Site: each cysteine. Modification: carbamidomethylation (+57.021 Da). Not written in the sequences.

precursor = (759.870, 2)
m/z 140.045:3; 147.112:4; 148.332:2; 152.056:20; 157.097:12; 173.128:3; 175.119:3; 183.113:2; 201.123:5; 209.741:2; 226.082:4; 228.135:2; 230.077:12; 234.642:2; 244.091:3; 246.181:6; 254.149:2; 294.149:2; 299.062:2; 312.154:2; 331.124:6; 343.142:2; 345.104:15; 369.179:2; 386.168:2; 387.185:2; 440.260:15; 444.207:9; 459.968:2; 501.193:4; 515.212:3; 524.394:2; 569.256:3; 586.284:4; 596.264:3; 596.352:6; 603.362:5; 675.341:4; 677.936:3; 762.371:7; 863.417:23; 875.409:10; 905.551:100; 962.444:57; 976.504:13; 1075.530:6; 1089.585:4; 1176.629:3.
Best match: LSENISSYTYDVK (confidence 99%)
Modified residues: none | Elemental formula: C67H103N15O25 | Calculated monoisotopic mass: 1517.7250 Da | Explained intensity: 28% | Cleavages seen: 6 of 12 | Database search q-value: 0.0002 | Order not shown by the fragments: L1-S2, E3-N4, S7-D11
Explained peaks: 147.112 [y1 +K], 246.181 [y2 +V], 875.409 [y7], 962.444 [y8 +S], 1075.530 [y9 +I], 201.123 [b2 +LS], 444.207 [b4 +EN], 586.284 [y10-H2O^2], 183.113 [b2-H2O], 312.154 [b3-H2O], 173.128 [a2], 331.124 [internal SEN], 515.212 [internal SYTY]

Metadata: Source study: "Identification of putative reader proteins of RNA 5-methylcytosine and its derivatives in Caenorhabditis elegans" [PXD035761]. Sample organism: Caenorhabditis elegans. Whole-worm lysate pulldown with biotinylated modified RNA baits; TCEP reduction, iodoacetamide alkylation, Lys-C/trypsin digestion, C18 desalting; nano RP-LC (50 cm EASY-Spray C18, 4 h gradient) on Q Exactive, DDA top-15 HCD; MaxQuant, iBAQ. Recorded for this sample: material: whole worm lysate, RNA bait pulldown; time: gravid adult; medium: NGM plates with E. coli HB101. Digestion: trypsin. Acquisition instrument: Q Exactive. The peak lists were processed by MaxQuant, which moves fragments of known charge to their 1+ m/z.